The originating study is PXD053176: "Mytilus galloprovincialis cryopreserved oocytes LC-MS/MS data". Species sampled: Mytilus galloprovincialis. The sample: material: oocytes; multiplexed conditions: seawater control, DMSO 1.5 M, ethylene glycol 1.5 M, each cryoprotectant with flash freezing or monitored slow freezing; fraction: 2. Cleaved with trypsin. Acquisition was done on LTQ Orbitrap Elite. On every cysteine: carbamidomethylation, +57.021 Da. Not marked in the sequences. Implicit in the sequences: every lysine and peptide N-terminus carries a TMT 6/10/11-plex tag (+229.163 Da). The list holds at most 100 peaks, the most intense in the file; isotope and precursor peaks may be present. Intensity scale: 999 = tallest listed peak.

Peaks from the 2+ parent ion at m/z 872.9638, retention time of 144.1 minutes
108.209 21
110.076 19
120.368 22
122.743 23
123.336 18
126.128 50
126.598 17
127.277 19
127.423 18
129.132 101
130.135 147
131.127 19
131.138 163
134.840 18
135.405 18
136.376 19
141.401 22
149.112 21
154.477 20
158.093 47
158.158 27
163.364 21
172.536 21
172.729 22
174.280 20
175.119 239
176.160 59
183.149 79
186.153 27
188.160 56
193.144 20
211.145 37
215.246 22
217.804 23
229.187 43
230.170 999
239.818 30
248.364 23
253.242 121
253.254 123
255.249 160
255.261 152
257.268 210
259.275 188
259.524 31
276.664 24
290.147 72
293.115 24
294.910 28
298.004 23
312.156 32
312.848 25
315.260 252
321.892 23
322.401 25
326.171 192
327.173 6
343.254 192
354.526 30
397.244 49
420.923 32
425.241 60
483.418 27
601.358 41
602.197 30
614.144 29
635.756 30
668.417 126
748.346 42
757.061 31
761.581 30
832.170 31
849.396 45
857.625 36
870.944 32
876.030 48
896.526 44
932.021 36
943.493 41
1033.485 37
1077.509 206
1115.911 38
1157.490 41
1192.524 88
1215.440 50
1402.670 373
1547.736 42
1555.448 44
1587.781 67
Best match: LPLDVETLSEEDR (99%)
Modified residues: only the fixed ones
Elemental formula: C72[13C]4H126N17[15N]O28
Calculated monoisotopic mass: 1743.9093 Da
From protein: Large subunit ribosomal protein L55 (MGAL_10B051633, A0A8B6H8J2)
Position in protein: 75-87
Species: Mytilus galloprovincialis
Neutral mass: 1743.913 Da
Order not shown by the fragments: P2-L3, V5-E6, L8-E11
Peak labels: 175.119 [y1] | 290.147 [y2] | 748.346 [y6] | 849.396 [y7] | 1077.509 [y9] | 1192.524 [y10] | 1402.670 [y12] | 343.254 [b1] | 668.417 [b4] | 896.526 [b6] | 158.093 [y1-NH3] | 315.260 [a1] | 326.171 [internal PLD] | 425.241 [internal PLDV] | 230.170 [cleaved tag] | 126.128 [tag reporter] | 129.132 [tag reporter] | 130.135 [tag reporter] | 131.138 [tag reporter] | 327.173 [internal PLD M+1]